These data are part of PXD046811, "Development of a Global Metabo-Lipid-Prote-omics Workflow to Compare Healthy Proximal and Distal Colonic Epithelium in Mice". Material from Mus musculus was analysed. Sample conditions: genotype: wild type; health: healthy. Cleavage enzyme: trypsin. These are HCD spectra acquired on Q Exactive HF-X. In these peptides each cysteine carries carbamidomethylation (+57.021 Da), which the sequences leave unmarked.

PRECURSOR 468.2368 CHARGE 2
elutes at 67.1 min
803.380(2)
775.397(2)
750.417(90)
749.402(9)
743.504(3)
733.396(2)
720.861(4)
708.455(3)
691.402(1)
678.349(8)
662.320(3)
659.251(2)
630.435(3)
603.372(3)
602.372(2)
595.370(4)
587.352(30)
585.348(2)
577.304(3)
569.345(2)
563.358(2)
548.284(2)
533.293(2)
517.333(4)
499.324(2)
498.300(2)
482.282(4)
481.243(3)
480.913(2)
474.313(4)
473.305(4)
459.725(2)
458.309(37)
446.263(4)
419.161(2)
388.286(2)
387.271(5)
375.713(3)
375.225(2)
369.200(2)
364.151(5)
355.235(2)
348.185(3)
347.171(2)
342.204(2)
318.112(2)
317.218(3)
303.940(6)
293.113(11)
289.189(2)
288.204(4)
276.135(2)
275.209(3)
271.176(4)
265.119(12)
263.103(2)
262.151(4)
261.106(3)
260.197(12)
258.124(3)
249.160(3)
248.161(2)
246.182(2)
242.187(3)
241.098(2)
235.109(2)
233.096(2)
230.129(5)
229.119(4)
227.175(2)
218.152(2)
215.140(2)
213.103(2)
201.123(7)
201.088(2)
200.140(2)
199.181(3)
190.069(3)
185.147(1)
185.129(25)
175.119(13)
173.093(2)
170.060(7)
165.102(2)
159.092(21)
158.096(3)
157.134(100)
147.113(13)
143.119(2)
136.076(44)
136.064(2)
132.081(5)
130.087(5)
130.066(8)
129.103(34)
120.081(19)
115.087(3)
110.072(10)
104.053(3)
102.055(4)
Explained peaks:
104.053: M immonium
129.103: y(1)-H2O
130.087: y(1)-NH3
147.113: y(1)
159.092: W immonium
230.129: a(2)
242.187: y(2)-H2O
258.124: b(2)
260.197: y(2)
375.225: y(3)
446.263: y(4)
459.725: precursor-NH3++
577.304: y(5)
678.349: y(6)
Leading candidate: WATMADLK, fairly high, 90%
Mods: none
Molecular formula: C42H66N10O12S
Monoisotopic mass: 934.4582 Da
Share of listed intensity explained: 16%
Bonds covered: 6 of 7
Observed mass: 934.459 Da
Stretches of unproven order: W1-A2
Probably co-isolated: AIYEAVLR, 2+, precursor 467.77. Ions: y(1) 175.119, b(2) 185.129, y(2) 288.204, y(3) 387.271, y(4) 458.309, y(5) 587.352, y(6) 750.417